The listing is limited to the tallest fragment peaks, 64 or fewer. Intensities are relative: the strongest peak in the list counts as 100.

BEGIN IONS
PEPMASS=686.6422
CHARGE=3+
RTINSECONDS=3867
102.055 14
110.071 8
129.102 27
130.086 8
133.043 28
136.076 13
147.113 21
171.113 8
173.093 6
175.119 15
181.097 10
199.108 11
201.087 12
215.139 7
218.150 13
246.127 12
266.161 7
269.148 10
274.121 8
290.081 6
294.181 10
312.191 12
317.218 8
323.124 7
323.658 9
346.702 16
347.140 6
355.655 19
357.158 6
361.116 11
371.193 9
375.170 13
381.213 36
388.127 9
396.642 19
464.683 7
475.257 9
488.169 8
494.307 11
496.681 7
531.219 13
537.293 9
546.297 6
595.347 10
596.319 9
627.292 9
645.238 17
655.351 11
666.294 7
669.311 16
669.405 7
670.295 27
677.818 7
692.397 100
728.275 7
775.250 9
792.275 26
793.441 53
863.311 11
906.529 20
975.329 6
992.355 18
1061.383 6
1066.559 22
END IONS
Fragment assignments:
| m/z | ion |
|---|---|
| 102.055 | imm(E) |
| 110.071 | imm(H) |
| 129.102 | y1-H2O+ |
| 130.086 | y1-NH3+ |
| 133.043 | imm(C(cam)) |
| 136.076 | imm(Y) |
| 147.113 | y1+ |
| 171.113 | TP-CO internal |
| 173.093 | AE-CO internal |
| 181.097 | TP-H2O internal |
| 199.108 | TP internal |
| 201.087 | AE internal |
| 215.139 | LT internal |
| 218.150 | y2+ |
| 246.127 | C[+57.0215]L-CO internal |
| 266.161 | b2+ |
| 274.121 | C[+57.0215]L internal |
| 290.081 | EC[+57.0215] internal |
| 294.181 | LTP-H2O internal |
| 312.191 | LTP internal |
| 323.124 | b5++ |
| 346.702 | y6++ |
| 357.158 | C[+57.0215]LT-H2O internal |
| 361.116 | AEC[+57.0215] internal |
| 375.170 | C[+57.0215]LT internal |
| 381.213 | y3+ |
| 388.127 | b6-NH3++ |
| 396.642 | b6++ |
| 475.257 | PTIY internal |
| 488.169 | b8-NH3++ |
| 496.681 | b8++ |
| 595.347 | y5+ |
| 645.238 | b5+ |
| 692.397 | y6+ |
| 728.275 | b6-CH4SO+ |
| 775.250 | b6-NH3+ |
| 792.275 | b6+ |
| 793.441 | y7+ |
| 863.311 | b7+ |
| 906.529 | y8+ |
| 975.329 | b8-NH3+ |
| 992.355 | b8+ |
| 1066.559 | y9+ |
Suggested sequence: KHNNC[+47.9847]M[+15.9949]AEC[+57.0215]LTPTIYAK [fairly high]
PTMs: trioxidation on C5, oxidation on M6 and carbamidomethylation on C9
Chemical formula: C84H136N24O30S3
Explained intensity: 75%
Protein match: Creatine kinase S-type, mitochondrial (Ckmt2, Q6P8J7)
Protein's organism: Mus musculus
Measured neutral mass: 2056.905 Da
Order not fixed by the main ion series: K1-H2, N3-C5, T13-I14

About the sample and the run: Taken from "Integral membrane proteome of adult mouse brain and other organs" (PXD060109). The sample material stems from Mus musculus. Experimental condition: genotype: wild type; material: skeletal muscle; extract: integral membrane fraction (carbonate-extracted); time: adult. The sample was digested using trypsin.